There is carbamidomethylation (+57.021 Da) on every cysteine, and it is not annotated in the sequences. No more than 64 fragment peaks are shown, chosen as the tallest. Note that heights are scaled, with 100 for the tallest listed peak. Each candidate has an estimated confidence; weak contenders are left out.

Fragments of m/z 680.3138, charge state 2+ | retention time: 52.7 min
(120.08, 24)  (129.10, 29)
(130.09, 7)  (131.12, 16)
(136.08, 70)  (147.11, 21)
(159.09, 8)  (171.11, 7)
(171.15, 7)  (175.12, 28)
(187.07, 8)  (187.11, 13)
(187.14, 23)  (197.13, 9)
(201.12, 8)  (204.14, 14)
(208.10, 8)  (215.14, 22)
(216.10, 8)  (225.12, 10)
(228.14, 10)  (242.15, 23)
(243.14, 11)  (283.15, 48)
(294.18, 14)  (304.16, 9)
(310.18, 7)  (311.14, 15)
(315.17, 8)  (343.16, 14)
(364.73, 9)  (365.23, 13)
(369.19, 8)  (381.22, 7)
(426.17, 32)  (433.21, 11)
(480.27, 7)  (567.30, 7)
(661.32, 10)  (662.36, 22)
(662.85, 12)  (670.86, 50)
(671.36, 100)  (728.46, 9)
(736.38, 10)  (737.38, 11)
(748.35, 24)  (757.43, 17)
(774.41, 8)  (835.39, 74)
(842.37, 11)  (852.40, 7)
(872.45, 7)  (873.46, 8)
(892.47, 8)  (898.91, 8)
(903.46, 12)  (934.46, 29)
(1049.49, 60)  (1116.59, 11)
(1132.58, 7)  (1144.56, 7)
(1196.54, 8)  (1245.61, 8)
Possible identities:
- YFDVSSLN[Deamidated]EER 95%
Modifications: deamidation on N8
Chemical formula: C59H86N14O23
Mass error: +10.3 ppm
Share of listed intensity explained: 38%
Precursor neutral mass: 1358.613 Da
Order not fixed by the main ion series: Y1-F2, L7-N8
Interpreted peaks: 175.12 (y1 +R), 304.16 (y2 +E), 433.21 (y3 +E), 661.32 (y5 +LN[Deamidated]), 748.35 (y6 +S), 835.39 (y7 +S), 934.46 (y8 +V), 1049.49 (y9 +D), 311.14 (b2 +YF), 426.17 (b3 +D), 283.15 (a2), 120.08 (immonium F), 136.08 (immonium Y)

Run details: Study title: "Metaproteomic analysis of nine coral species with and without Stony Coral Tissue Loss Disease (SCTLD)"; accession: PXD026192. Metaproteomic survey of the coral holobiont in nine reef-building coral species sampled as apparently healthy colonies or colonies with Stony Coral Tissue Loss Disease (SCTLD), to find molecular traits of disease progression shared across species. The runs here cover six species. Experimental condition: organism: Diploria labyrinthiformis; material: coral nubbin (tissue with skeleton). Proteolytic enzyme: trypsin. The experiment used Orbitrap Fusion Lumos as its mass spectrometer.